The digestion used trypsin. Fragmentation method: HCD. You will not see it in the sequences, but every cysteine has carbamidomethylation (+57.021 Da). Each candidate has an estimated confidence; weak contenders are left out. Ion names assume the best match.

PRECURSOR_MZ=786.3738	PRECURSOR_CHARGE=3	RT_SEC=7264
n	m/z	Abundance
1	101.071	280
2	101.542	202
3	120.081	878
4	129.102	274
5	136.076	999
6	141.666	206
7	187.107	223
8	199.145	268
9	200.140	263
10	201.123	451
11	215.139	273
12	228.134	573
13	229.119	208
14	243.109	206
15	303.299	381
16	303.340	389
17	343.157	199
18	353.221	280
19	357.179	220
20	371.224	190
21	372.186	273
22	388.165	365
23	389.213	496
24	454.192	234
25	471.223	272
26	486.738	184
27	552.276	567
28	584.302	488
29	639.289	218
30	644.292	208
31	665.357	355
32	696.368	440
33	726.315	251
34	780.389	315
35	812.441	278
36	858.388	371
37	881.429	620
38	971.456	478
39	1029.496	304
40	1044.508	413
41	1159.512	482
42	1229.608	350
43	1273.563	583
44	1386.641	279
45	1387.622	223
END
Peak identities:
y3 +NQK: 389.213
y4 +Y: 552.276
y5 +L: 665.357
y6 +D: 780.389
y7 +T: 881.429
y8 +Y: 1044.508
y9 +D: 1159.512
y10 +N: 1273.563
y11 +L: 1386.641
b2 +VE: 229.119
b3 +Q: 357.179
b4 +N: 471.223
b5 +I: 584.302
b7 +CN: 858.388
b8 +L: 971.456
y1-H2O: 129.102
y3-NH3: 372.186
b4-NH3: 454.192
b6-H2O: 726.315
a2: 201.123
int NI-CO: 200.140
int NI: 228.134
int QN: 243.109
int NIC: 388.165
imm Q: 101.071
imm Y: 136.076
Leading candidate: VEQNICNLLNDYTDLYNQK
Estimated probability: 99%
Chemical formula: C101H157N27O36S
Calculated monoisotopic mass: 2356.1005 Da
Precursor mass error: -0.4 ppm
Intensity explained: 64%
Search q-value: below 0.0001
Order not fixed by the main ion series: V1-E2, C6-N7, N17-K19